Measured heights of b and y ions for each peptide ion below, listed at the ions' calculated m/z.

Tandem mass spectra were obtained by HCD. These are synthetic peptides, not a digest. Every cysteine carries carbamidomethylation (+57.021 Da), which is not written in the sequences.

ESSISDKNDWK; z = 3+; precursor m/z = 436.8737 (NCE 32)
147.113	38	y_1
217.082	2	b_2
304.114	1	b_3
333.192	100	y_2
345.682	14	y_5^2
403.196	12	y_6^2
431.201	1	b_8^2
446.712	72	y_7^2
448.219	9	y_3
503.254	14	y_8^2
546.770	11	y_9^2
562.262	23	y_4
590.286	5	y_10^2
690.357	17	y_5
805.384	8	y_6
892.416	31	y_7
1005.500	2	y_8

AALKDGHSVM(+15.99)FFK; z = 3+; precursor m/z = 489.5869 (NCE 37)
143.081	63	b_2
147.113	100	y_1
256.166	7	b_3
294.181	62	y_2
347.188	30	b_7^2
390.704	40	b_8^2
440.238	14	b_9^2
441.250	31	y_3
456.226	8	y_7^2
484.737	10	y_8^2
499.287	6	b_5
513.755	13	b_10^2
542.250	16	y_9^2
556.309	6	b_6
588.285	27	y_4
606.298	37	y_10^2
662.840	7	y_11^2
687.353	11	y_5
693.368	13	b_7
774.385	31	y_6
780.400	7	b_8
879.468	6	b_9
911.444	5	y_7
968.466	10	y_8
1083.493	13	y_9

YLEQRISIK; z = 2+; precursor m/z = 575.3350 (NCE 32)
147.113	36	y_1
260.197	9	y_2
277.155	29	b_2
345.682	5	b_5^2
347.229	10	y_3
372.740	7	y_6^2
402.224	2	b_6^2
406.197	3	b_3
437.261	17	y_7^2
445.740	9	b_7^2
460.313	3	y_4
493.803	36	y_8^2
616.414	7	y_5
690.357	12	b_5
744.473	30	y_6
803.441	7	b_6
873.515	100	y_7
890.473	34	b_7
986.599	28	y_8
1003.557	37	b_8

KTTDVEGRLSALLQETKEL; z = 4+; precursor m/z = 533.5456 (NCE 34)
132.102	8	y_1
230.150	19	b_2
245.647	1	y_4^2
261.145	1	y_2
310.169	1	y_5^2
331.198	1	b_3
337.671	1	b_6^2
374.198	4	y_6^2
389.239	10	y_3
430.740	2	y_7^2
444.233	1	b_8^2
446.225	4	b_4
462.265	1	b_13^3
490.287	16	y_4
500.775	2	b_9^2
522.800	1	y_9^2
544.291	9	b_10^2
545.293	3	b_5
566.316	6	y_10^2
579.809	71	b_11^2
619.330	19	y_5
622.858	17	y_11^2
636.351	100	b_12^2
667.360	2	b_18^3
674.336	1	b_6
692.893	17	b_13^2
731.357	5	b_7
747.388	10	y_6
756.923	3	b_14^2
821.444	1	b_15^2
860.472	1	y_7
871.968	1	b_16^2
887.458	1	b_8
1158.611	2	b_11
1271.695	1	b_12

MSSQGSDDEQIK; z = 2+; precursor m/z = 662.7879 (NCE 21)
147.113	24	y_1
219.080	40	b_2
260.197	10	y_2
434.170	33	b_4
510.236	21	y_9^2
517.298	8	y_4
553.752	92	y_10^2
597.268	41	y_11^2
747.352	19	y_6
834.384	23	y_7
891.405	100	y_8
1019.464	23	y_9
1106.496	28	y_10
1178.463	10	b_11
1193.528	19	y_11

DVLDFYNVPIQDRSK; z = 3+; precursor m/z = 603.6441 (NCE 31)
147.113	1	y_1
215.103	36	b_2
234.145	1	y_2
328.187	3	b_3
390.246	6	y_3
422.238	12	y_7^2
443.214	2	b_4
471.772	3	y_8^2
505.273	3	y_4
528.793	5	y_9^2
590.282	1	b_5
610.325	17	y_10^2
633.331	7	y_5
683.859	24	y_11^2
741.373	33	y_12^2
746.416	3	y_6
797.915	45	y_13^2
843.468	100	y_7
942.537	10	y_8
1056.580	12	y_9
1219.643	3	y_10

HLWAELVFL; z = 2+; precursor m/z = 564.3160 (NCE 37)
132.102	42	y_1
251.150	69	b_2
279.170	77	y_2
437.230	33	b_3
508.267	36	b_4
637.309	100	b_5
750.393	68	b_6

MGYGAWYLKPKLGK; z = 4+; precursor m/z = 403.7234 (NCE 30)
147.113	13	y_1
189.069	7	b_2
204.134	17	y_2
271.687	3	y_5^2
316.208	4	y_8^3
317.218	22	y_3
335.734	9	y_6^2
352.133	2	b_3
392.276	9	y_7^2
409.154	7	b_4
445.313	7	y_4
473.808	36	y_8^2
475.275	1	y_12^3
480.191	4	b_5
542.366	100	y_5
566.847	16	y_9^2
602.366	6	y_10^2
630.877	41	y_11^2
666.270	1	b_6
670.461	36	y_6
783.545	19	y_7
946.608	12	y_8
1132.688	2	y_9

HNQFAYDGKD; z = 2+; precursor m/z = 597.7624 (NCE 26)
134.045	1	y_1
252.109	10	b_2
262.140	3	y_2
299.640	1	b_5^2
319.161	13	y_3
380.168	3	b_3
381.172	1	b_6^2
434.188	4	y_4
438.685	1	b_7^2
527.236	5	b_4
529.233	1	y_9^2
531.244	2	b_9^2
598.273	100	b_5
668.289	3	y_6
761.337	9	b_6
815.357	4	y_7
876.363	19	b_7
933.385	11	b_8
943.416	5	y_8
1057.458	11	y_9
1061.480	1	b_9

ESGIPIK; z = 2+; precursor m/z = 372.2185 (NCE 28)
147.113	24	y_1
217.082	1	b_2
235.670	1	y_4^2
260.197	9	y_2
274.103	1	b_3
307.697	2	y_6^2
357.250	100	y_3
387.187	1	b_4
470.334	2	y_4
527.355	12	y_5
614.387	6	y_6